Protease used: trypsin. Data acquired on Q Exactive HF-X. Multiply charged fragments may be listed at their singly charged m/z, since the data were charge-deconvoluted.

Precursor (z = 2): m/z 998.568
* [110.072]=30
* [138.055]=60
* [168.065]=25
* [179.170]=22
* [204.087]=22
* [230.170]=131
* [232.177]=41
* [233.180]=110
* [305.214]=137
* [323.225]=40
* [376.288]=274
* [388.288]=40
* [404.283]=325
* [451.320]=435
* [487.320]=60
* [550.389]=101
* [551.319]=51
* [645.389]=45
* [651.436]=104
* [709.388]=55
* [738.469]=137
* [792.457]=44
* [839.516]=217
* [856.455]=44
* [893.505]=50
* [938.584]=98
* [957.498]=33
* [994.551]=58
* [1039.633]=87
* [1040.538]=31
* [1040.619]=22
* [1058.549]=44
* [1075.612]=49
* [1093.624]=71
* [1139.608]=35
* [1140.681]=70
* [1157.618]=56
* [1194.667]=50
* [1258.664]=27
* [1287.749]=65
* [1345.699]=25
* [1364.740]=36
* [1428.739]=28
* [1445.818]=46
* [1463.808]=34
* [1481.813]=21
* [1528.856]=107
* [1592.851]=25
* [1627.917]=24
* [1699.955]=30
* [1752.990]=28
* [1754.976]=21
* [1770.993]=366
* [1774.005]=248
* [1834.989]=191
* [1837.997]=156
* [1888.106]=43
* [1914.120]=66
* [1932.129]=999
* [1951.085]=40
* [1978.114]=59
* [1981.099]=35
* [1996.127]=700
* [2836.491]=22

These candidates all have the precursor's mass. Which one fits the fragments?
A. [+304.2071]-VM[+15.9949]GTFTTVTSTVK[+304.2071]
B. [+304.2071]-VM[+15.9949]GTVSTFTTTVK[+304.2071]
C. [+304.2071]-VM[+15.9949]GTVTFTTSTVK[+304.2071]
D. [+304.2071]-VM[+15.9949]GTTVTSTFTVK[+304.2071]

A.

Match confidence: 99%
Marked peaks:
* 305.214 = intact tag
* 376.288 = a_1
* 404.283 = b_1
* 451.320 = y_1
* 487.320 = b_2-CH4SO
* 550.389 = y_2
* 551.319 = b_2
* 645.389 = b_4-CH4SO
* 651.436 = y_3
* 709.388 = b_4
* 738.469 = y_4
* 792.457 = b_5-CH4SO
* 839.516 = y_5
* 856.455 = b_5
* 893.505 = b_6-CH4SO
* 938.584 = y_6
* 957.498 = b_6
* 994.551 = b_7-CH4SO
* 1039.633 = y_7
* 1040.538 = b_7-H2O
* 1058.549 = b_7
* 1093.624 = b_8-CH4SO
* 1139.608 = b_8-H2O
* 1140.681 = y_8
* 1157.618 = b_8
* 1194.667 = b_9-CH4SO
* 1258.664 = b_9
* 1287.749 = y_9
* 1345.699 = b_10
* 1428.739 = b_11-H2O
* 1445.818 = y_11
* 1481.813 = b_12-CH4SO
* 1528.856 = y_12-CH4SO
* 1592.851 = y_12
* 1996.127 = parent